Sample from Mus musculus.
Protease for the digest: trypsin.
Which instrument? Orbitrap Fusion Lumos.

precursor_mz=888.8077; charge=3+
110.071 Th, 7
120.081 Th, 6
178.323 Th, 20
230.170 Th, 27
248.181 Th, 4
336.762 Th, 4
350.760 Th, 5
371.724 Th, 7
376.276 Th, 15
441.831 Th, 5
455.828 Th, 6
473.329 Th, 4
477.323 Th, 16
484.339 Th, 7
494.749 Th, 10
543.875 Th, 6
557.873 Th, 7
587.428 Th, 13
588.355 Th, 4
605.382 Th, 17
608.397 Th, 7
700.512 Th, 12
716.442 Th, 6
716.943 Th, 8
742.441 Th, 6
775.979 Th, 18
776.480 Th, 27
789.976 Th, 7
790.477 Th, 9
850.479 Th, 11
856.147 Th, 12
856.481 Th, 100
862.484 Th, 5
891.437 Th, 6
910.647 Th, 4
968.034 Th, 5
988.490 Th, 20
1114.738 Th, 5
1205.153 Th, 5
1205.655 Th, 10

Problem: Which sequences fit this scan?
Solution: [TMT6plex]-K[TMT6plex]LPLGFTFS[Phospho]FPC[Methylthio]HQTK[TMT6plex]
Probability correct: 95%
Not ruled out: none found

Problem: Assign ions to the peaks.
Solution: 230.170 whole tag; 988.490 y6; 605.382 y3; 477.323 y2; 376.276 y1; 587.428 b1; 856.147 prec-H3PO4+++; 700.512 b2; 494.749 y6++; 790.477 b10-H3PO4++ iso1; 716.943 b9-H3PO4++ iso1; 557.873 b6++; 110.071 imm. H; 371.724 y4++; 608.397 b7++; 789.976 b10-H3PO4++; 484.339 b5++; 120.081 imm. F; 742.441 y4; 891.437 y5; 716.442 b9-H3PO4++; 455.828 b4++; 350.760 b2++; 1114.738 b6; 588.355 y3-NH3; 910.647 b4

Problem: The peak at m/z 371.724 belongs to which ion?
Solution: The ion at m/z 371.724 is y4++, corresponding to the last 4 residues (HQTK), charge 2+.

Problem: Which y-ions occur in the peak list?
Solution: y1, y2, y3, y4, y5 and y6.

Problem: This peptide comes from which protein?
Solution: Hexokinase-2 (Hk2, O08528), residues 147 to 162.